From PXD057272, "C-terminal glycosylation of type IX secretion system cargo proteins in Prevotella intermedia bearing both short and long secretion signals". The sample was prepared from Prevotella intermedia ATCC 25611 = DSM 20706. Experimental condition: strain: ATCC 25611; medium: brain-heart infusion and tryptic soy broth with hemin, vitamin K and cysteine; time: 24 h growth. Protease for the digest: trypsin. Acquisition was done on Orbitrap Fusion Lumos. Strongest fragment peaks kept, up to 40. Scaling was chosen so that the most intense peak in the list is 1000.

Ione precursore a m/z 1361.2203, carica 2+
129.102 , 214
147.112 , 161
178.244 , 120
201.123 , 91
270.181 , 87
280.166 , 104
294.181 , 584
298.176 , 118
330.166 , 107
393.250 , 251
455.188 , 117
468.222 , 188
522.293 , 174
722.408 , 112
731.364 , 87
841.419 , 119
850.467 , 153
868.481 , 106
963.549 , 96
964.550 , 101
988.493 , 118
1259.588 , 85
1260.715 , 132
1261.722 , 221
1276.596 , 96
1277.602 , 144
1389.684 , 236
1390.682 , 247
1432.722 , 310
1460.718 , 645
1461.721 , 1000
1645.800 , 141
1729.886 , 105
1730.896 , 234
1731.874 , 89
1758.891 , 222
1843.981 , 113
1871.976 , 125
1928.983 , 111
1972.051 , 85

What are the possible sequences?
* [-17.0265]-QNSRPYLFSNSLAPSIIGASLEVFK	99%

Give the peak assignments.
129.102 y1-18, 147.112 y1, 201.123 internal SL, 280.166 internal PSI-18, 294.181 y2, 298.176 internal PSI, 330.166 internal SLE, 393.250 y3, 522.293 y4, 722.408 y6, 731.364 b13^2, 850.467 y8, 963.549 y9, 964.550 y9 M+1, 1259.588 b11-18, 1260.715 y12, 1277.602 b11, 1390.682 b12, 1461.721 b13, 1645.800 b15, 1730.896 a16, 1758.891 b16, 1843.981 a17, 1871.976 b17, 1928.983 b18